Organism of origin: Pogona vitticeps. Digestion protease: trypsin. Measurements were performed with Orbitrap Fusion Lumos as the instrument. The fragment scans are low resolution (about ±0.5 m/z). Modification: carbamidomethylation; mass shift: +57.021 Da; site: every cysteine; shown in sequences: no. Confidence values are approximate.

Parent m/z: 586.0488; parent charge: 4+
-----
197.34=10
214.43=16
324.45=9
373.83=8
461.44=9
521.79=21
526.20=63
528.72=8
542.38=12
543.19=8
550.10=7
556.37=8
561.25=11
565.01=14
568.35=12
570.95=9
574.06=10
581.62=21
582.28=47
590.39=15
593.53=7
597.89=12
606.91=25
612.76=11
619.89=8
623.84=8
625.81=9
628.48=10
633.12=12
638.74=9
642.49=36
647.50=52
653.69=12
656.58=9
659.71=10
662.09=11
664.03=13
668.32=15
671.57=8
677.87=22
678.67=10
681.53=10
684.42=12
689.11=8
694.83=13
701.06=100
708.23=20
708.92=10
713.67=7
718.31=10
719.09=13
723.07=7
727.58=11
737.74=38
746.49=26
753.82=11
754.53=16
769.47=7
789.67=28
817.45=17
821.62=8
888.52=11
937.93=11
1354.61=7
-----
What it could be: {"QLPQSQREEVEEAAVGESAKR": "99%"}
Precursor error: -0.4 ppm
Explained intensity: 34%
Protein: Sarcalumenin isoform X1 (SRL, A0ABM5F115)
Position in protein: 508-528
Protein's organism: Pogona vitticeps
Order not shown by the fragments: Q1-L2, P3-Q4, S5-V10, S18-R21
Fragment annotation: [(461.44, "y4+"), (590.39, "y5+"), (647.50, "y6+"), (324.45, "y6++"), (746.49, "y7+"), (373.83, "y7++"), (817.45, "y8+"), (888.52, "y9+"), (574.06, "y11++"), (937.93, "y17++"), (625.81, "y17+++"), (701.06, "y19+++"), (727.58, "b12++"), (565.01, "y11-H2O++"), (789.67, "b14-H2O++"), (581.62, "p-H2O++++")]